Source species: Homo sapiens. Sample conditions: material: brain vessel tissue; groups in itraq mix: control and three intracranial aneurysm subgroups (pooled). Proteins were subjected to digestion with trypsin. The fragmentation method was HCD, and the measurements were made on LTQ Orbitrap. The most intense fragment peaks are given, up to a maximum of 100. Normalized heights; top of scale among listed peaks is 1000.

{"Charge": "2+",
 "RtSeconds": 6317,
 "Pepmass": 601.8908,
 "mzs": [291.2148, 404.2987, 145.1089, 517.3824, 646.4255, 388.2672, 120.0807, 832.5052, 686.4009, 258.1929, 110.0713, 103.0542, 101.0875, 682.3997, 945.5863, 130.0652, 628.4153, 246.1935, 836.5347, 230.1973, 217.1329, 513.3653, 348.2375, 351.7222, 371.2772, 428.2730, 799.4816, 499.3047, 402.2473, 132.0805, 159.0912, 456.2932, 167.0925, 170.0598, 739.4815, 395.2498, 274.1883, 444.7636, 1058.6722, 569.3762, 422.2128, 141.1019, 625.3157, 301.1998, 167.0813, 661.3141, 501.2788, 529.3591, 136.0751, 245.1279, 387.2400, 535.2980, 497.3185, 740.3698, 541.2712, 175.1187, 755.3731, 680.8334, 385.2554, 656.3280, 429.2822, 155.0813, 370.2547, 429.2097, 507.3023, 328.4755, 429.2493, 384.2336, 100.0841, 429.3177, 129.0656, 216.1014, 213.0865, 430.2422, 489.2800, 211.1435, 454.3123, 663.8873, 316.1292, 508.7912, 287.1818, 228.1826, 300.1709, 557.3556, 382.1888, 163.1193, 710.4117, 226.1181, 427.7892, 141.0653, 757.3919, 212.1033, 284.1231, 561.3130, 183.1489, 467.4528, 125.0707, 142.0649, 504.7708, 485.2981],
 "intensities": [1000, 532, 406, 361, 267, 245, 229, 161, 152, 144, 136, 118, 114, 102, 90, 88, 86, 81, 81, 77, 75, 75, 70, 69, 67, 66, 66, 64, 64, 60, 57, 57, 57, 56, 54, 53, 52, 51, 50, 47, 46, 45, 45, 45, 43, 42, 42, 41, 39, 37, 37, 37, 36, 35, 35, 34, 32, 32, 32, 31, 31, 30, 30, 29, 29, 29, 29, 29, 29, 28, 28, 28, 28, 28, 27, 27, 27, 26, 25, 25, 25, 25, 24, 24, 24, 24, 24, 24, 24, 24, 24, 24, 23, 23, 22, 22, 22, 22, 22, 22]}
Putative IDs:
  (+144.10)-IIWELIK(+144.10) - 99%
Modifications: an iTRAQ 4-plex tag on the N-terminus and an iTRAQ 4-plex tag on K7 | Chemical formula: C54[13C]6H99N11[15N]2O12 | Precursor error: -0.6 ppm | Protein match: Isocitrate dehydrogenase [NADP] cytoplasmic (IDH1, O75874) | Protein positions: 21-27 | Measured neutral mass: 1201.767 Da | Order taken from the database: none
Peak annotations:
whole tag	145.11
immonium W	159.09
a_1	230.20
b_1	258.19
y_1-NH3	274.19
y_1	291.21
int. IW	300.17
int. WE	316.13
b_2	371.28
y_2	404.30
int. IWE	429.21
y_3	517.38
a_3	529.36
b_3	557.36
y_4-H2O	628.42
y_4	646.43
b_4	686.40
b_5	799.48
y_5	832.51
y_6	945.59